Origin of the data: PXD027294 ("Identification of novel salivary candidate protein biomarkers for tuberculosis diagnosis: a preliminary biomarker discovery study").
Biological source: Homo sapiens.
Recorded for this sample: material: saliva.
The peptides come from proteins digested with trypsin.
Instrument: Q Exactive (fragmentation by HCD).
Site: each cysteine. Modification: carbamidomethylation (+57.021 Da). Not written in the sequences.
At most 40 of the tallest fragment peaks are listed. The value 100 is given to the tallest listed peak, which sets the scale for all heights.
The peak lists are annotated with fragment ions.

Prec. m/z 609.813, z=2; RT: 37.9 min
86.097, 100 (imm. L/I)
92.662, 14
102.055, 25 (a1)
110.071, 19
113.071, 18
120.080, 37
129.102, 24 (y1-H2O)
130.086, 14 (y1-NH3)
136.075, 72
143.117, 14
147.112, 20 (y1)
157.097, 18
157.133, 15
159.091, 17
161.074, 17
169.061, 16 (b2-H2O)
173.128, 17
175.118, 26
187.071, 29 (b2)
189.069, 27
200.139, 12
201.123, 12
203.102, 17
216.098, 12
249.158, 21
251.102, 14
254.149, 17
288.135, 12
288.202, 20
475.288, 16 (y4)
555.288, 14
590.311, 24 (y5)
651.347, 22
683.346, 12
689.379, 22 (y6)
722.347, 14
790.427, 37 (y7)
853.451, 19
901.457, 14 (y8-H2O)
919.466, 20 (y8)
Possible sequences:
1. EGLETVDNTLK: 0.99
Modified residues: none
Formula: C51H87N13O21
Intensity explained: 41%
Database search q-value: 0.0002
Source protein: BPI fold-containing family A member 2 (BPIFA2, Q96DR5)
Protein positions: 42-52
Taxon: Homo sapiens
Measured neutral mass: 1217.611 Da
Termini: one end was not made by the enzyme
Order not fixed by the main ion series: E1-G2, N8-L10